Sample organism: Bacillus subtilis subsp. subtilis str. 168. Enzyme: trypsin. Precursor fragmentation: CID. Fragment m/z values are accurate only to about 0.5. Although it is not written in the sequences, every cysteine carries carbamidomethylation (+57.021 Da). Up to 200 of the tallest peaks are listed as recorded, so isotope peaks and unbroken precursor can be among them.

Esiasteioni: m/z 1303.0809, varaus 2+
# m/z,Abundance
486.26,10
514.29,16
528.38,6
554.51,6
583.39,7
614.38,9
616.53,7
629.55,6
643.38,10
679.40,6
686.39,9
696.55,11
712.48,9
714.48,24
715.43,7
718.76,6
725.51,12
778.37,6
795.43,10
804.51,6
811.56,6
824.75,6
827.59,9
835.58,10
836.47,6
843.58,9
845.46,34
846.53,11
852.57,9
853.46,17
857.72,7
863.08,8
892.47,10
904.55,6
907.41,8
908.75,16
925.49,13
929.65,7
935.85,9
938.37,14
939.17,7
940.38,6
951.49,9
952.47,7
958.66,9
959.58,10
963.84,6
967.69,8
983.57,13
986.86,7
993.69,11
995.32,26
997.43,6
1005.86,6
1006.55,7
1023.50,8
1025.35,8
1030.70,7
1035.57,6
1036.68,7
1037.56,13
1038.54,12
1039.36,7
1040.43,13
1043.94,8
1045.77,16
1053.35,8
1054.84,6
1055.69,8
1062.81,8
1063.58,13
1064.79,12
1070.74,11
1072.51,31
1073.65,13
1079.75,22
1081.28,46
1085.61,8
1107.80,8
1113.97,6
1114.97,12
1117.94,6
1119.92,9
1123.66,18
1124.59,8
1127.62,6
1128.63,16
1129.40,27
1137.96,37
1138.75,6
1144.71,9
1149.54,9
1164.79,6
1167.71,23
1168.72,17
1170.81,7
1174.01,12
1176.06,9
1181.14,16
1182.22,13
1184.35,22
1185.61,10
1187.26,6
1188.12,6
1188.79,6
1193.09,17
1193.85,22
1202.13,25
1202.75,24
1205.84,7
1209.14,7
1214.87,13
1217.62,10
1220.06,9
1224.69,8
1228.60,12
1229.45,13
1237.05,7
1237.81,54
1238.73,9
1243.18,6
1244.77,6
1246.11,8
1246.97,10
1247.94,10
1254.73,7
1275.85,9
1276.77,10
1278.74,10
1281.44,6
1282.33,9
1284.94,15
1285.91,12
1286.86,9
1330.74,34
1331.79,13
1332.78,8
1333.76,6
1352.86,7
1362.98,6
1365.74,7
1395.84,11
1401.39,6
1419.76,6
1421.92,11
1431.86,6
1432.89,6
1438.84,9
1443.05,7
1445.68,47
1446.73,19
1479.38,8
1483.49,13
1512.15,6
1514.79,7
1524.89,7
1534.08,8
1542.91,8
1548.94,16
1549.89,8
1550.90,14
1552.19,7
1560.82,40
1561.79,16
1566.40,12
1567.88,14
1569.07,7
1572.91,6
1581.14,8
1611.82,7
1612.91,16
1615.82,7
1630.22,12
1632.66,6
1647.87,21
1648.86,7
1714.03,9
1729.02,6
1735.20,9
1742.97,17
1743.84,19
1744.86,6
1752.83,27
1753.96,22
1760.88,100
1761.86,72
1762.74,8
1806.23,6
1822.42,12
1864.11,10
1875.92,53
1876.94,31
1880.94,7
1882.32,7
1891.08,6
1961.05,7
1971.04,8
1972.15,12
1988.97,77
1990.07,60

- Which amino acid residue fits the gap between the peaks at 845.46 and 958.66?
  For a gap of 113.20, the match is leucine or isoleucine (L/I), with residue mass 113.08.

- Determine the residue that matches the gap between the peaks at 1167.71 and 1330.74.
  Here the gap is 163.03, a match for tyrosine (Y) with its residue mass of 163.06.

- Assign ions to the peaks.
  - 845.46: y8
- 958.66: y9
- 1045.77: y10
- 1275.85: y12
- 1438.84: y13
- 1567.88: y14
- 1752.83: y16
- 1880.94: y17
- 1006.55: y18++
- 725.51: b6
- 853.46: b7
- 1038.54: b9
- 1167.71: b10
- 1330.74: b11
- 1445.68: b12
- 1560.82: b13
- 1647.87: b14
- 1760.88: b15
- 1875.92: b16
- 1988.97: b17
- 1081.28: b19++
- 1137.96: b20++
- 712.48: y7-H2O
- 892.47: b8-H2O
- 1149.54: b10-H2O
- 1971.04: b17-H2O
- 1237.81: b22++ or y22-H2O++
- 846.53: y8 13C
- 1039.36: b9 13C
- 1168.72: b10 13C
- 1331.79: b11 13C
- 1446.73: b12 13C
- 1561.79: b13 13C
- 1569.07: y14 13C
- 1648.86: b14 13C
- 1753.96: y16 13C
- 1761.86: b15 13C
- 1876.94: b16 13C
- 1990.07: b17 13C

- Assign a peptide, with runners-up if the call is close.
  IFSDMMQGKEYDDSIDLGDIEAL
P(correct): 0.99
Close rivals: none found

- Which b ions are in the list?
  b6, b7, b9, b10, b11, b12, b13, b14, b15, b16, b17, b19 and b20.